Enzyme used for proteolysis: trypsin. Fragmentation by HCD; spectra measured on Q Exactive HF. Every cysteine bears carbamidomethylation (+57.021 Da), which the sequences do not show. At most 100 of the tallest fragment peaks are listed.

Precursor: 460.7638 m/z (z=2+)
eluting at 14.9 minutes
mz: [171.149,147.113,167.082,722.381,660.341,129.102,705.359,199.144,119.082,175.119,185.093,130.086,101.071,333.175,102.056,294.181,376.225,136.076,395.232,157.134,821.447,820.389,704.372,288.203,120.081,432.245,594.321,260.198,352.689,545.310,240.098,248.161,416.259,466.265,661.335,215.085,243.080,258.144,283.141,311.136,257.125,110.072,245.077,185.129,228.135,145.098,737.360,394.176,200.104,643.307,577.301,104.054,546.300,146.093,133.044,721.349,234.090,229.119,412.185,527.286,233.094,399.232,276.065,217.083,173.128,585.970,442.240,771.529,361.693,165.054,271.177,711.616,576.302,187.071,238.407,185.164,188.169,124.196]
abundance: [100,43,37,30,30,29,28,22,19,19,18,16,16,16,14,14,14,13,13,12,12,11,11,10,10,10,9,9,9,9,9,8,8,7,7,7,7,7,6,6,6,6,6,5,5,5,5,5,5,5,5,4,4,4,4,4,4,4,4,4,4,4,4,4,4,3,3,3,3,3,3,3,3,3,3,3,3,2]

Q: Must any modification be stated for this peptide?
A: Nope.

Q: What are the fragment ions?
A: Imm-Q at 101.071; Imm-F at 120.081; y1-H2O at 129.102; y1-NH3 at 130.086; y1 at 147.113; a2 at 171.149; b2 at 199.144; int(QA) at 200.104; int(VQ) at 228.135; int(QQ) at 257.125; y2 at 294.181; y6-H2O^2 at 352.689; y6^2 at 361.693; y3 at 395.232; y4 at 466.265; y5-NH3 at 577.301; y5 at 594.321; y6-H2O at 704.372; y6-NH3 at 705.359; y6 at 722.381; y7 at 821.447

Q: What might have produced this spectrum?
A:
- VVQQATFK: confident

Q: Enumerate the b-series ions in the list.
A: b2.

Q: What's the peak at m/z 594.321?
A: m/z 594.321, ion y5, the last 5 residues (QATFK), charge 1+.

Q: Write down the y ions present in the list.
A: y1, y2, y3, y4, y5, y6 and y7.

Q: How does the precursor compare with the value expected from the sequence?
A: The error is +0.4 ppm relative to the theoretical m/z of 460.7636.